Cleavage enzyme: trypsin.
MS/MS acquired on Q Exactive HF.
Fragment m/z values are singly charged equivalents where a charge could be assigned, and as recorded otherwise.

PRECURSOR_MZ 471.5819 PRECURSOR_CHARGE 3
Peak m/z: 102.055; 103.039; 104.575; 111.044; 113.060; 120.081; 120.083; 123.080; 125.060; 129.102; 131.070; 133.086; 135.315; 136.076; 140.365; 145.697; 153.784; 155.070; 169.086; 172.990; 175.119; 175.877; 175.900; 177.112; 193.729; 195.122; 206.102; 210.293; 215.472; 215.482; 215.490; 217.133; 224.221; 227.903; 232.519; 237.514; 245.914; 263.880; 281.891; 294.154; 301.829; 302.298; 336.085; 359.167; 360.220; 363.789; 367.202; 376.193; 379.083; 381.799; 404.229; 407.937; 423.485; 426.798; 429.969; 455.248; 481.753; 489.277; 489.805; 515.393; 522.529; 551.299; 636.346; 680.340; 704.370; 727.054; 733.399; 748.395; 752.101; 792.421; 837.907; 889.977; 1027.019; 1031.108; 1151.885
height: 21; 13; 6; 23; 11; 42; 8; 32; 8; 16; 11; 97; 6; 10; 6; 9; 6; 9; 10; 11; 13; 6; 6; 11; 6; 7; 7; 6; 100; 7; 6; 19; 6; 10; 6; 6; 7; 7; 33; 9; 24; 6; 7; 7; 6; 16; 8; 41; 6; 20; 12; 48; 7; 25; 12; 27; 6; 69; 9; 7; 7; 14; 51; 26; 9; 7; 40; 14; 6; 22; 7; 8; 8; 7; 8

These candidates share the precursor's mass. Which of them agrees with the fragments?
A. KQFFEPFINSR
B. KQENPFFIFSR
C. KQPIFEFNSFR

KQFFEPFINSR, option A. Matching the b and y ions to the spectrum gives 9 for A, 1 for B and 1 for C.

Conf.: 99%
Fragment annotation:
489.277	y4
636.346	y5
120.081	b2-H2O++
376.193	y3
733.399	y6
680.340	b5
102.055	imm(E)
551.299	b4
175.119	y1
404.229	b3
367.202	y6++
359.167	y3-NH3